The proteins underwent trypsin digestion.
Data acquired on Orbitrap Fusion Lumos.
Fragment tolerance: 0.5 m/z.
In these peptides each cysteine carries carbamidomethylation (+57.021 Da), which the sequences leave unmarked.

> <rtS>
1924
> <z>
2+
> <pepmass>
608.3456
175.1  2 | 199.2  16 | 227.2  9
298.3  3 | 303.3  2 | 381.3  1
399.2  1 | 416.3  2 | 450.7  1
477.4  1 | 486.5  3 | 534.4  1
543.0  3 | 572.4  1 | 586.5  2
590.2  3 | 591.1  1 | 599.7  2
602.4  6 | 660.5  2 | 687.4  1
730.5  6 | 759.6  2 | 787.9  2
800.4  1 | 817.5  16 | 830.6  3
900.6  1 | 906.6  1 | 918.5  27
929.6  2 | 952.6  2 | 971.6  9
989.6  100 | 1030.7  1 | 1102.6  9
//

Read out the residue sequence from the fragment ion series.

The precursor, m/z 608.3456 with charge state 2+, has neutral mass 1214.677 Da.

The y-ion series, read from the C-terminus, with a start of 19.018 (water plus a proton):
y2 303.3: +284.3 = a gap consistent with F + H, or H + M(+15.99), or K/Q + R
y3 416.3: +113.0 = L/I
y4 602.4: +186.1 = W
y5 730.5: +128.1 = K/Q
y6 817.5: +87.0 = S
y7 918.5: +101.0 = T
y8 989.6: +71.1 = A
y9 1102.6: +113.0 = L/I
Spacing between the final y ion and MH+: 113.1 = L/I

b ladder as read from the N-terminus, with a proton (1.007) as the base:
b2 227.2: +226.2 = a gap consistent with E + P, or L/I + L/I
b3 298.3: +71.1 = A

So far the sequence reads LLATS(K/Q)WL[gap 284.3], with masses in place of the unread parts. L is written for L/I.

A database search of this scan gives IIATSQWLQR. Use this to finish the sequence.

Gap 284.3 -> QR (284.160)
Its calculated mass is 1214.677 Da, and the precursor gives 1214.677.

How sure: very high, 99%
Fragment assignments: y2 303.3, y3 416.3, y4 602.4, y5 730.5, y6 817.5, y7 918.5, y8 989.6, y9 1102.6, b2 227.2, b3 298.3, y8-H2O 971.6, y9-H2O^2 543.0, b4-H2O 381.3, a2 199.2